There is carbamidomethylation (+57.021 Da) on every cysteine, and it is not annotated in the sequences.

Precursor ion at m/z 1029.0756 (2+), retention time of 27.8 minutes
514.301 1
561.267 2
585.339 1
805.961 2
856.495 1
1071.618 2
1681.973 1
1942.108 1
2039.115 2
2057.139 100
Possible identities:
#1 DFLAGGIAAAVSKTAVAPIER - 45%
#2 DFLAGGVAAAISKTAVAPIER - 45%
More than one peptide fits the precursor and some of the fragments.
Fragment ions (best match): 514.30 is y4, 561.27 is b6, 585.34 is y5, 805.96 is y17++, 856.50 is y8, 1071.62 is y10, 1681.97 is y18, 1942.11 is y20, 2057.14 is parent

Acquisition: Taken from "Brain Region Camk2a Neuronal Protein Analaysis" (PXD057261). Source organism: Mus musculus. Sample details: extract: BONCAT-labelled protein enrichment (DBCO beads). The proteins had been digested by trypsin. MS instrument: timsTOF Pro.